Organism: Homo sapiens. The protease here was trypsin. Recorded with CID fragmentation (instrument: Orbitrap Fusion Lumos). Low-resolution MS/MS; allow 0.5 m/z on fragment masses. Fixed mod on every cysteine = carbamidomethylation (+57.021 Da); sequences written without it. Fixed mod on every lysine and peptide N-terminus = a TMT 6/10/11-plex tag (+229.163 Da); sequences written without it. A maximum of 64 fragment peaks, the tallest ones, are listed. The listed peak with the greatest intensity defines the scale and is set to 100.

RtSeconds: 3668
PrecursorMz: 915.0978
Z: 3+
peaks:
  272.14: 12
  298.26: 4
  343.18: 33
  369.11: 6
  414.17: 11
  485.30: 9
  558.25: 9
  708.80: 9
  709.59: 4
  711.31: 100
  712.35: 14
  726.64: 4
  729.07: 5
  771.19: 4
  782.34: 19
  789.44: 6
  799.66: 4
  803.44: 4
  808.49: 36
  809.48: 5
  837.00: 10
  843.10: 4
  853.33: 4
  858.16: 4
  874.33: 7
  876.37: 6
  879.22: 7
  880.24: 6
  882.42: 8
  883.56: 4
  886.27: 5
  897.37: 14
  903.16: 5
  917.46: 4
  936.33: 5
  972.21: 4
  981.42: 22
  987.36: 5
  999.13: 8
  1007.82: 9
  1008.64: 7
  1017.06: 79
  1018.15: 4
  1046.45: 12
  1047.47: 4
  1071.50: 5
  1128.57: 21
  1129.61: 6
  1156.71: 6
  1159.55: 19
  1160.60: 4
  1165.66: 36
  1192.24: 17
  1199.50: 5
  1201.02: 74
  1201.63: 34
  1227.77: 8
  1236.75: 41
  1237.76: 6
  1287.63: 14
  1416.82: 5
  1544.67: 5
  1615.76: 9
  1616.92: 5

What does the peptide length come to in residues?
Its length is 26 residues.

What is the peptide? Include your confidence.
- GEAASGSGAELQEQAGCEAPEAAAPR	0.99

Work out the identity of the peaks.
- y2, 272.14
- y3, 343.18
- y4, 414.17
- y5, 485.30
- b4, 558.25
- b13++, 708.80
- y7, 711.31
- y7 isotope, 712.35
- y14++, 729.07
- y8, 782.34
- b7, 789.44
- b15++, 808.49
- b16++, 837.00
- b9, 917.46
- b18++, 981.42
- b19-H2O++, 1007.82
- b19++, 1017.06
- b10, 1046.45
- b10 isotope, 1047.47
- y10, 1071.50
- y11, 1128.57
- y11 isotope, 1129.61
- b11, 1159.55
- b11 isotope, 1160.60
- b22++, 1165.66
- b23-H2O++, 1192.24
- y12, 1199.50
- b23++, 1201.02
- b24++, 1236.75
- b12, 1287.63
- b14, 1544.67
- b15, 1615.76
- b15 isotope, 1616.92

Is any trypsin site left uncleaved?
None present.